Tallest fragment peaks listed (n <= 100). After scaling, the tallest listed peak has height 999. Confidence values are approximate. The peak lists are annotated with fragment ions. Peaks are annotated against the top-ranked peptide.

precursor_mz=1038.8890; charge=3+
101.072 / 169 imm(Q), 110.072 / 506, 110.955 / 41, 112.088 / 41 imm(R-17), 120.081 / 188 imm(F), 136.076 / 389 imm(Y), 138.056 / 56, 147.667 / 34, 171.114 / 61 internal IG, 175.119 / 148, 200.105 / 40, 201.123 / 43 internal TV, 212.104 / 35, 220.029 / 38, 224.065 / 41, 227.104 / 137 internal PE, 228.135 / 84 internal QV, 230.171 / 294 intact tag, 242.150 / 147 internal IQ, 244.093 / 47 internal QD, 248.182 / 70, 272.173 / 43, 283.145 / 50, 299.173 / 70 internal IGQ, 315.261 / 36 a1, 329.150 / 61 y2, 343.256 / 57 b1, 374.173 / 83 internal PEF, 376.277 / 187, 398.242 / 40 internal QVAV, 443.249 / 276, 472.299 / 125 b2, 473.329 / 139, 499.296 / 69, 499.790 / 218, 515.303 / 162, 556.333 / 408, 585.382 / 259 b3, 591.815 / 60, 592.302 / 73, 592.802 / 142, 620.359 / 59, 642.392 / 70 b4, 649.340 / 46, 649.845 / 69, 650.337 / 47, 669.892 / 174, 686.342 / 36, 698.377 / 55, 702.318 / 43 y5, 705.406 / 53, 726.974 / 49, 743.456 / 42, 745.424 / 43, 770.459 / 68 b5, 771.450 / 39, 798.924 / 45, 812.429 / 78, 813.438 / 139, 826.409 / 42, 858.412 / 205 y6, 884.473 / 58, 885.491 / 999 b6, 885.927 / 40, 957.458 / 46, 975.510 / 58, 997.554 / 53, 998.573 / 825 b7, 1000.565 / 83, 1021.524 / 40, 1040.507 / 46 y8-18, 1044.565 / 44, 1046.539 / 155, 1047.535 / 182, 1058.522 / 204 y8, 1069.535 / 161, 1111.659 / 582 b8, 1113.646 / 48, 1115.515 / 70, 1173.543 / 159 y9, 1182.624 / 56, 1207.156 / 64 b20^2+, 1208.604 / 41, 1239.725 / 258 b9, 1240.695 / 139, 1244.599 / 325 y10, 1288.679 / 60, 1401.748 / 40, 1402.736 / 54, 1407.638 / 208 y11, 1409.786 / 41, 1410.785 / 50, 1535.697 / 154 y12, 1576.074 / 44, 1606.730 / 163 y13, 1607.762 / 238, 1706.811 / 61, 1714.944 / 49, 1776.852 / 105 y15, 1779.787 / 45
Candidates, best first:
1. [TMT6plex]-LEIGQDLIQVAVAQYADTVRPEFYF 0.99
Modifications: a TMT 6/10/11-plex tag on the N-terminus
Molecular formula: C142[13C]4H221N32[15N]O42
Mass error: +5.6 ppm
Explained intensity: 54%
Cleavages seen: 19 of 24
Source protein: Collagen alpha-3(VI) chain (COL6A3, P12111)
Protein positions: 475-499
Observed mass: 3113.645 Da
Peptide ends: one end was not made by the enzyme
Residues whose order the peaks leave open: A11-V12, T18-V19, P21-F23, Y24-F25

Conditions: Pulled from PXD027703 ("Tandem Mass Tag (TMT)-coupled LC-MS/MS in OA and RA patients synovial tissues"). Species: Homo sapiens. Sample details: run type: fraction series; material: synovial tissue; mixed groups: rheumatoid arthritis pools and osteoarthritis pools; extract: high pH reversed-phase peptide fraction. Digestion enzyme: trypsin. Instrument used: Q Exactive. Fragmentation used: HCD.